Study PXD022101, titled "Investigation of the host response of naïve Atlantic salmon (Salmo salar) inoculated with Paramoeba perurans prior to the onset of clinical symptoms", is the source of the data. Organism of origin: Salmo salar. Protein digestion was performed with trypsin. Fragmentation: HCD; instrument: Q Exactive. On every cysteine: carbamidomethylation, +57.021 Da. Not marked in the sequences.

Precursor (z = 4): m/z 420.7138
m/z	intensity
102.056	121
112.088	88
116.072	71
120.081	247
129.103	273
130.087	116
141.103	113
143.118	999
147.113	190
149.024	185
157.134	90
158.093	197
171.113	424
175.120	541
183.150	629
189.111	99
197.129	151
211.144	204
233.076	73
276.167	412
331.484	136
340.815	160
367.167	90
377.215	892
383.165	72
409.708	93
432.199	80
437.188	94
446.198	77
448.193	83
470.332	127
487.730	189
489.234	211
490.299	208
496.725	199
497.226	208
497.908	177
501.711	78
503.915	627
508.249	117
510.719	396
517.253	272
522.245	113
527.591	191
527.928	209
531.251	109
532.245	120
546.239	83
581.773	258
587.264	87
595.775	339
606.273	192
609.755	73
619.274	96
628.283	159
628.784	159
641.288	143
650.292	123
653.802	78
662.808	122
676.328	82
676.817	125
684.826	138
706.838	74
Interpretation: VAPLAENLQSELTTR and a potassium ion in place of a proton (+37.956 Da), position not fixed by the fragments
Confidence: probable, 90%
Precursor neutral mass: 1678.826 Da
Assignments: immonium E = 102.056, immonium R-NH3 = 112.088, a2 = 143.118, y1-NH3 = 158.093, b2 = 171.113, y1 = 175.120, y3 2+ = 189.111, y2 = 276.167, y3 = 377.215, y4 = 490.299, y10-NH3 2+ = 606.273, y12 2+ = 706.838